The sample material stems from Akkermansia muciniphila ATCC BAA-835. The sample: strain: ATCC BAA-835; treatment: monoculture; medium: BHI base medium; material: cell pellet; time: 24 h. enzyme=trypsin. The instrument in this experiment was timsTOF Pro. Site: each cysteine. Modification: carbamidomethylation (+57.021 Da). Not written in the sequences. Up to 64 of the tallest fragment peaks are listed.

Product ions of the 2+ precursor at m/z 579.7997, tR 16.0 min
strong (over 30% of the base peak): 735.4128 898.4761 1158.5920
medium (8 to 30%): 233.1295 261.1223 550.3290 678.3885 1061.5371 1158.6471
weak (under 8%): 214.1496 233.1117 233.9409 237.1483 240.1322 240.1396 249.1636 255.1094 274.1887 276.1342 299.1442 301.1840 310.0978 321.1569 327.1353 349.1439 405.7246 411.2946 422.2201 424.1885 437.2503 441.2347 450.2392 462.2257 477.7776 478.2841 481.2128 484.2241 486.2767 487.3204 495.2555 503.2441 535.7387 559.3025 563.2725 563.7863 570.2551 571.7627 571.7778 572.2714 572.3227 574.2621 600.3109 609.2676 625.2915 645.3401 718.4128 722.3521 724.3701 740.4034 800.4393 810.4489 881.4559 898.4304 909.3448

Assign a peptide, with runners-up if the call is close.
PYYGQIYVR
ID confidence: confident
Alternatives: -

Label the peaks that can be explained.
ion	m/z
y2	274.1887
y3	437.2503
y4	550.3290
y5	678.3885
y6	735.4128
y7	898.4761
y8	1061.5371
b2	261.1223
b3	424.1885
b4	481.2128
b5	609.2676
b6	722.3521
y7-NH3	881.4559
y7-NH3++	441.2347
a2	233.1295
prec	1158.5920
int YY	327.1353

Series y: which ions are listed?
y2, y3, y4, y5, y6, y7 and y8.